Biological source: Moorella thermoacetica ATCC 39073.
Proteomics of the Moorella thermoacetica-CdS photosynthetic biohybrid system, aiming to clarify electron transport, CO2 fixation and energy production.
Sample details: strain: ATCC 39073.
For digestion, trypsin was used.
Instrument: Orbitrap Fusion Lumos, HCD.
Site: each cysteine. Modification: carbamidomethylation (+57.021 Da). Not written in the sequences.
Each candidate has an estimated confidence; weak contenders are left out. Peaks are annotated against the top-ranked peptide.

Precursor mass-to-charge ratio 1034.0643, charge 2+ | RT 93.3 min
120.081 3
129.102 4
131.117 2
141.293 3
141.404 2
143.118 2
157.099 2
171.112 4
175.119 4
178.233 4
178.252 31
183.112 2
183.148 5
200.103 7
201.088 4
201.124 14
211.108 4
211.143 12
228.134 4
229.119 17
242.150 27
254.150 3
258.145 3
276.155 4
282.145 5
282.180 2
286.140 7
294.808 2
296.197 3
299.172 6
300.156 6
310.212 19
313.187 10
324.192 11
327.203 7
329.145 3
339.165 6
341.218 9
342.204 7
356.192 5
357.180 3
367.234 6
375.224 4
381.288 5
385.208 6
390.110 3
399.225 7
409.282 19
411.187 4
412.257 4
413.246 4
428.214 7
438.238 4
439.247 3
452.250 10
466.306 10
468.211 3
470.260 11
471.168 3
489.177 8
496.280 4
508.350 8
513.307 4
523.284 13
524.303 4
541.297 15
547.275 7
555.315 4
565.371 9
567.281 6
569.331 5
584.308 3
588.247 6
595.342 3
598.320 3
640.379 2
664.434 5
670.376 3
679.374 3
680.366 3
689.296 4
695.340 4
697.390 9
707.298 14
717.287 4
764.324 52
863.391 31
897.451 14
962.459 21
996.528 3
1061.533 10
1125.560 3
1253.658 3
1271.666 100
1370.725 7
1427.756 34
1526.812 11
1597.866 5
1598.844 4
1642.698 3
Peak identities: 276.155 -> y2 +EK; 375.224 -> y3 +V; 547.275 -> y5 +GD; 707.298 -> y6 +C; 764.324 -> y7 +G; 863.391 -> y8 +V; 962.459 -> y9 +V; 1061.533 -> y10 +V; 1271.666 -> y12 +PL; 1370.725 -> y13 +V; 1427.756 -> y14 +G; 1526.812 -> y15 +V; 1597.866 -> y16 +A; 229.119 -> b2 +EV; 342.204 -> b3 +L; 470.260 -> b4 +Q; 541.297 -> b5 +A; 697.390 -> b7 +VG; 129.102 -> y1-18; 258.145 -> y2-18; 689.296 -> y6-18; 1253.658 -> y12-18; 211.108 -> b2-18; 324.192 -> b3-18; 452.250 -> b4-18; 523.284 -> b5-18; 679.374 -> b7-18; 680.366 -> b7-17; 201.124 -> a2; 513.307 -> a5; 143.118 -> int AV-28; 157.099 -> int VG; 171.112 -> int AV; 183.148 -> int PL-28; 200.103 -> int QA; 211.143 -> int PL; 228.134 -> int AVG; 242.150 -> int LQ; 254.150 -> int GVP; 299.172 -> int QAV; 310.212 -> int VPL; 313.187 -> int LQA; 327.203 -> int AVGV; 341.218 -> int VLQ; 356.192 -> int QAVG; 367.234 -> int GVPL; 390.110 -> int GCGD; 409.282 -> int VPLV; 412.257 -> int VLQA; 508.350 -> int PLVVV; 565.371 -> int PLVVVG
Peptide call: EVLQAVGVPLVVVGCGDVEK, probability 99%
Mods: only the fixed ones; Chemical formula: C91H155N23O29S; Precursor error: +2.8 ppm; Share of listed intensity explained: 72%; Bond coverage: 15 of 19; From protein: Corrinoid/iron-sulfur protein small subunit (acsD, Q07341); Organism: Moorella thermoacetica; Neutral mass: 2066.114 Da